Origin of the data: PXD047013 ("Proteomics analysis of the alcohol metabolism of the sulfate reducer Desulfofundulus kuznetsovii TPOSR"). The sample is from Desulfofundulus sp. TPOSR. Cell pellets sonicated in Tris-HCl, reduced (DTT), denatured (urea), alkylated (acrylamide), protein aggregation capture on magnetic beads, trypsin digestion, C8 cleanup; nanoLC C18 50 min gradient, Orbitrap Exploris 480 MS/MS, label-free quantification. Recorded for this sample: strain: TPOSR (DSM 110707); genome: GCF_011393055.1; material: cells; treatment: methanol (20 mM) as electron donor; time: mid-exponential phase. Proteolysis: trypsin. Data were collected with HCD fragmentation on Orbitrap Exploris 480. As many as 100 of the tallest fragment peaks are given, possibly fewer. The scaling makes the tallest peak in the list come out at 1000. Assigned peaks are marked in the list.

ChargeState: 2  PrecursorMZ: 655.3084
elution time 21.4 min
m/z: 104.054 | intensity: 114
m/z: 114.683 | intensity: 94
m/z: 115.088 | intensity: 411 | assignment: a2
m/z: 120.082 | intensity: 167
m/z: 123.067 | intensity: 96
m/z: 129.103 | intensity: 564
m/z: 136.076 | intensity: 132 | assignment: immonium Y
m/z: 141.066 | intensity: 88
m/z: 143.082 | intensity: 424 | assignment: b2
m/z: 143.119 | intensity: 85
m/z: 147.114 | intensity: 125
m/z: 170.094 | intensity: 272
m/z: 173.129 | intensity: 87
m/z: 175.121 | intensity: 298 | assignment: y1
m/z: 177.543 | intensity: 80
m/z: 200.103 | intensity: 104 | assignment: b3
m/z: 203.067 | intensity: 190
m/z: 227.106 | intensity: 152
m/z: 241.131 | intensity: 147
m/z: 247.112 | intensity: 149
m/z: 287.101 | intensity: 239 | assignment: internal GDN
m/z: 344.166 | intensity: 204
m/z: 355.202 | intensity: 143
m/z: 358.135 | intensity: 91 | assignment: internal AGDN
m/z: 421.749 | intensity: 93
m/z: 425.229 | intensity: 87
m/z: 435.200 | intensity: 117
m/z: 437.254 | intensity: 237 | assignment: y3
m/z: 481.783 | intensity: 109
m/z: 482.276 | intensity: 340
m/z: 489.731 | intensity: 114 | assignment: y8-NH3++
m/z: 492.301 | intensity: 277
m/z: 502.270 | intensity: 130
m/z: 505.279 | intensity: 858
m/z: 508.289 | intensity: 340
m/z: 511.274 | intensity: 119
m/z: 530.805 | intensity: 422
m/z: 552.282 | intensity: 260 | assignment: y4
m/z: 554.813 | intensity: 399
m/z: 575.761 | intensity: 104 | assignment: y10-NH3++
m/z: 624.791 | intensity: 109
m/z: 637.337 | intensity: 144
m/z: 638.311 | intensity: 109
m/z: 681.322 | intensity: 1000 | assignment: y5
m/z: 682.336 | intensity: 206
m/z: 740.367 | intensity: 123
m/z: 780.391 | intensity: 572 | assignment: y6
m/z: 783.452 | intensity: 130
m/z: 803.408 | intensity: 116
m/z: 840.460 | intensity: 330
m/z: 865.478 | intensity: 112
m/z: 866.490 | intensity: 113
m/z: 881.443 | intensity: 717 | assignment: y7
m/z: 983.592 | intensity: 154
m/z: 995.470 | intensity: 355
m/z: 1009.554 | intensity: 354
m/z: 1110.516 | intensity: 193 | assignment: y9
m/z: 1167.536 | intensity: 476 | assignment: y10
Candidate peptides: {"AAGDNTVEDYVR": "99%"}
Mods: none | Explained intensity: 39% | Bonds covered: 8 of 11 | Precursor neutral mass: 1308.602 Da | Residues whose order the peaks leave open: D4-N5, Y10-V11